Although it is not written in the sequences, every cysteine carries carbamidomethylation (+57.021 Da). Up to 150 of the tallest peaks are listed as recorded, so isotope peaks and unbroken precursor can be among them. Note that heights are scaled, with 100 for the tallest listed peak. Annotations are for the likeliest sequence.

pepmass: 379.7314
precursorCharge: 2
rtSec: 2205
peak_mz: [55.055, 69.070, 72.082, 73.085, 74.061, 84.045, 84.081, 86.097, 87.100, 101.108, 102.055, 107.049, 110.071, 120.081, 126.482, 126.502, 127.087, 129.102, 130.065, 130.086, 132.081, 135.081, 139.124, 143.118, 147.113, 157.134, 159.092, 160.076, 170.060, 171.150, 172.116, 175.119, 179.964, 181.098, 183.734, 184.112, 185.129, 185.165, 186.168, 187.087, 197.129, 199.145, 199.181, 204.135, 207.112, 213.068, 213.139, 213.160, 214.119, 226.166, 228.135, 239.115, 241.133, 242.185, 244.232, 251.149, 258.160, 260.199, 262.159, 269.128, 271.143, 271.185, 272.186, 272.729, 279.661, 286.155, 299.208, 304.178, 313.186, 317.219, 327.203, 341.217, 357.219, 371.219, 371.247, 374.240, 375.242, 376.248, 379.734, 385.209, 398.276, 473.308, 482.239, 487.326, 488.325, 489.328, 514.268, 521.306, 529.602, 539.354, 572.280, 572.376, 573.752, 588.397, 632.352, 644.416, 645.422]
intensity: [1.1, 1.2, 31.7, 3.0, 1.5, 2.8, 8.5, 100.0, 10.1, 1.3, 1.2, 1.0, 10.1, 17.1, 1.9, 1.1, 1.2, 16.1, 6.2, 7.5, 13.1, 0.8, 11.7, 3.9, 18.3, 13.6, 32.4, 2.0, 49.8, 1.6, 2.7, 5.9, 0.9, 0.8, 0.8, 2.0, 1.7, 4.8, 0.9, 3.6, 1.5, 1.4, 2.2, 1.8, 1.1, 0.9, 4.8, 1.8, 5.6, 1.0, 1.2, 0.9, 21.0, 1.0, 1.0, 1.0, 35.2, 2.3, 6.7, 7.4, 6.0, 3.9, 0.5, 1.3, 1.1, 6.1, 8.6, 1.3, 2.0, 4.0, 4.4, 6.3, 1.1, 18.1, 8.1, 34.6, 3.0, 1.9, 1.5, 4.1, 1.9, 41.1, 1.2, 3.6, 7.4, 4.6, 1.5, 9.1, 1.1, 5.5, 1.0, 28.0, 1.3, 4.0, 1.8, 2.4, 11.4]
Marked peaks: y(1) +K 147.113; y(2) +L 260.199; y(3) +G 317.219; y(4) +G 374.240; y(5) +V 473.308; y(6) +V 572.376; b(2) +WV 286.155; y(1)-18 129.102; y(1)-17 130.086; y(2)-18 242.185; y(3)-18 299.208; a(2) 258.160; precursor-17^2+ 371.219; precursor^2+ 379.734; internal VV-28 171.150; internal VV 199.145; internal VGG 214.119; internal GGL 228.135; internal VVGG 313.186; internal VGGL 327.203; immonium V 72.082; immonium K-17 84.081; immonium L/I 86.097; immonium K 101.108; immonium W 159.092; immonium V iso1 73.085; immonium L/I iso1 87.100; y(4) iso1 375.242
First choice: WVVGGLK
Certainty: 99%
Not ruled out: none found
Explained intensity: 58% | Bonds covered: 6 of 6 | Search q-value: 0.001 | Species: Sordaria macrospora | Measured neutral mass: 757.448 Da | Termini: one end was not made by the enzyme

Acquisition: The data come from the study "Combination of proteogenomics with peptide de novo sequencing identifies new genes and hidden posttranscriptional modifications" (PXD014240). Taxon: Sordaria macrospora. Conditions of this sample: strain: R19027 (wild type); genotype: wild type; genome: PRJNA391581; material: mycelium; time: 7 days; medium: BMM liquid medium; method: trypsin digestion, pH 8. Peptides were generated by digestion with trypsin.